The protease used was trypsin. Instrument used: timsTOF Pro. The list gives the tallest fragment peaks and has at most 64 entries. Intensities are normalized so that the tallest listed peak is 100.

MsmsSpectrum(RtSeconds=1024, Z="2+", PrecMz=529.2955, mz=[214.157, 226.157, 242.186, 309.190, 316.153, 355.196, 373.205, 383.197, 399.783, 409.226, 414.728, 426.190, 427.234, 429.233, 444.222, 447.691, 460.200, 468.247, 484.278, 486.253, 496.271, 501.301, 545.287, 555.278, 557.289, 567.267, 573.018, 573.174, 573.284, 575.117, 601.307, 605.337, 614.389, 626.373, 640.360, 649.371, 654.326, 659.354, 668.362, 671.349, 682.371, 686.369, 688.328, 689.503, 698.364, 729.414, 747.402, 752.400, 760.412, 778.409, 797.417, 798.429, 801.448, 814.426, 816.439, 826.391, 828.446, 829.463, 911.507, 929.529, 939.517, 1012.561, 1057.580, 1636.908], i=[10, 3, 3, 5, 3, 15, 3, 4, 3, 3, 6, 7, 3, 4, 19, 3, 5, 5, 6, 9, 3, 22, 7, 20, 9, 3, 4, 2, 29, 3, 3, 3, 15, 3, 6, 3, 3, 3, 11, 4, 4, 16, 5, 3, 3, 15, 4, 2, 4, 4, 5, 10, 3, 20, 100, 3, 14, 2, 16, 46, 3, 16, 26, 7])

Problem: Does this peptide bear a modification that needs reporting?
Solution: Yes (carbamidomethylation on the N-terminus).

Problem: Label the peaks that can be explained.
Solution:
- 214.16: a2
- 242.19: IK internal
- 355.20: y3-H2O
- 373.21: y3
- 426.19: b4-H2O
- 429.23: LSDI internal
- 484.28: y4-NH3
- 486.25: DIKE internal
- 501.30: y4
- 557.29: b5
- 614.39: y5
- 668.36: b6-NH3
- 729.41: y6
- 797.42: b7-NH3
- 798.43: y7-H2O
- 814.43: b7
- 816.44: y7
- 911.51: y8-H2O
- 929.53: y8
- 1057.58: prec

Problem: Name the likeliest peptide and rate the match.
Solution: [+57.0215]-ALSDIKEPK
Reliability: 0.90

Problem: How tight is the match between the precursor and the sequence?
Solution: With a calculated m/z of 529.2980, the error comes to -4.8 ppm.

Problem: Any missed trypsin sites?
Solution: After K6; 1 in total.

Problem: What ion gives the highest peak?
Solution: The identity of the m/z 816.439 peak is y7: the last 7 residues (SDIKEPK), charge 1+.

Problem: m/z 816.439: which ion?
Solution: m/z 816.439 = y7; the last 7 residues (SDIKEPK), charge 1+.